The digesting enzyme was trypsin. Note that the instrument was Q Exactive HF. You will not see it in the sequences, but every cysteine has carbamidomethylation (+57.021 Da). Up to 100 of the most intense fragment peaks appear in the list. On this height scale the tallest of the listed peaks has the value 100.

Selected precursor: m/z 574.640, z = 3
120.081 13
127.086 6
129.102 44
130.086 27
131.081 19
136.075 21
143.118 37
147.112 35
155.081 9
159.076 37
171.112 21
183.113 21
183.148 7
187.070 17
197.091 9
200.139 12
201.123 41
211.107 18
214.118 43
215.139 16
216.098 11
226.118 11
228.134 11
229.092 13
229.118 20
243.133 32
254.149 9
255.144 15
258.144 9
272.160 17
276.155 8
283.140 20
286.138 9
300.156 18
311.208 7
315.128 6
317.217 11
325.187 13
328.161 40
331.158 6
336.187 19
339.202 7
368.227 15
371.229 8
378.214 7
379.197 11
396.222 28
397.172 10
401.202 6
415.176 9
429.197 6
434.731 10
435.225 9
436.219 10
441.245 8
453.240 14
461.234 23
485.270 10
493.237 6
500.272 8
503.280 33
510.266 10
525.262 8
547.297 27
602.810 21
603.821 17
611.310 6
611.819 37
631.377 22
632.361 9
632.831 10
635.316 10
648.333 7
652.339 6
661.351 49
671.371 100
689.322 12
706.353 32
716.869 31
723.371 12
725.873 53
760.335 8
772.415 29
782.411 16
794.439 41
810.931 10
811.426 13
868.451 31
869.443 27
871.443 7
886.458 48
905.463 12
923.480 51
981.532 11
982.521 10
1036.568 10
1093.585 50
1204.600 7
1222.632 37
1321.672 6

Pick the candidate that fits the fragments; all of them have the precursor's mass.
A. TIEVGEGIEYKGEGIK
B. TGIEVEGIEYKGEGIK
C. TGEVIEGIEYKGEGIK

Result: B, TGIEVEGIEYKGEGIK.

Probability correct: 99%
Ions assigned:
mz,ion
725.873,y13 2+
923.480,y8
1093.585,y10
661.351,y12 2+
129.102,y1-H2O
794.439,y7
1222.632,y11
159.076,b2
611.819,y11 2+
147.112,y1
503.280,y5
716.869,y13-H2O 2+
130.086,y1-NH3
547.297,y10 2+
631.377,y6
136.075,immonium Y
602.810,y11-H2O 2+
131.081,a2
300.156,int(GIE)
272.160,b3
782.411,y14 2+
453.240,y8-H2O 2+
811.426,y15 2+ M+1
905.463,y8-H2O
317.217,y3
1036.568,y9
485.270,y5-H2O
810.931,y15 2+
510.266,y9-NH3 2+
254.149,b3-H2O
286.138,int(VEG)
500.272,b5
401.202,b4
652.339,y12-H2O 2+
429.197,int(EGIE)
Likely co-fragmented peptide: VNNIGPGAINTPINAEK, 3+, precursor 574.64. Ions: b2 214.118, y2 276.155, b3 328.161, b4 441.245, y4 461.234, y6 671.371, b8 723.371, y7 772.415, y8 886.458